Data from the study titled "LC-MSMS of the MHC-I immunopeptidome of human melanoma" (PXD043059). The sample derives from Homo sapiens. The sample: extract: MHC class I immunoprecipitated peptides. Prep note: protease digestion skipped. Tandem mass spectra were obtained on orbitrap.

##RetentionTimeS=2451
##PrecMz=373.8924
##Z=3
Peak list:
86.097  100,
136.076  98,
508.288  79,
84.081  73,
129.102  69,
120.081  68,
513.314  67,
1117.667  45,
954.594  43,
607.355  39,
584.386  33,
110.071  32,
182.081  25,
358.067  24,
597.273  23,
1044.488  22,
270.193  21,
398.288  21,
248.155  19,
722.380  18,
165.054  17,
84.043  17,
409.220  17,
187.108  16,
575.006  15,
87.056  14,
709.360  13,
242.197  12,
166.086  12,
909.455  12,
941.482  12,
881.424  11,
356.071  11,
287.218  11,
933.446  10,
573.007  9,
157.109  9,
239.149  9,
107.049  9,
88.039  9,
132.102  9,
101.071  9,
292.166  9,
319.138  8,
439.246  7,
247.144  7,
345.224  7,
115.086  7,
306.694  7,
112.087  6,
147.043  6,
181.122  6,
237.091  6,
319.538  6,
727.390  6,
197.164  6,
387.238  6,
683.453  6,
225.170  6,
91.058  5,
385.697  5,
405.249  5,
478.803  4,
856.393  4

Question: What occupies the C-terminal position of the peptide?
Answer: Y (tyrosine).

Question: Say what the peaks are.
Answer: 84.081 is K-17 immonium | 86.097 is L/I immonium | 88.039 is D immonium | 112.087 is R-17 immonium | 136.076 is Y immonium | 182.081 is y1 | 242.197 is a2 | 248.155 is b4-18^2 | 270.193 is b2 | 306.694 is b5^2 | 398.288 is b3 | 409.220 is y3 | 508.288 is y4 | 513.314 is b4 | 607.355 is y5 | 722.380 is y6

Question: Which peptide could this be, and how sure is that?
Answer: RLKDVVRAY - 99%

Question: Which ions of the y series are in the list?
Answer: y1, y3, y4, y5 and y6.

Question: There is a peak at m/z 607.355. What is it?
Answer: The ion y5 accounts for m/z 607.355: the last 5 residues (VVRAY), charge 1+.

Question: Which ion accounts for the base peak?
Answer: Identity of m/z 86.097: L/I immonium - the immonium ion of leucine or isoleucine.